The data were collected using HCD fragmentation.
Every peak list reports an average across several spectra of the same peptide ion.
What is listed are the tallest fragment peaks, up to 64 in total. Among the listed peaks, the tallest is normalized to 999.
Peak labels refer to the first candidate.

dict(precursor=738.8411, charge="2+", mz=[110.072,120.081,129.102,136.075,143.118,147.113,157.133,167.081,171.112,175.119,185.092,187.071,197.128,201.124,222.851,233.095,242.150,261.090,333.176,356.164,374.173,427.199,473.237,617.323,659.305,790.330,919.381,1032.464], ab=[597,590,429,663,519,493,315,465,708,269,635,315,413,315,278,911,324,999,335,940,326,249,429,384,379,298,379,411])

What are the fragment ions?
147.113: y1, 473.237: y3, 659.305: y5, 790.330: y6, 919.381: y7, 1032.464: y8, 261.090: b2, 374.173: b3, 129.102: y1-H2O, 356.164: b3-H2O, 427.199: b4-H2O, 233.095: a2, 187.071: internal GE, 136.075: Imm-Y

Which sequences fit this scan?
EMLAIEMGEYYK (confidence 99%)

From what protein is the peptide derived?
6-phospho-beta-glucosidase (chbF, P17411), residues 267 to 278.

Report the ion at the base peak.
m/z 261.090 is b2: the first 2 residues (EM), charge 1+.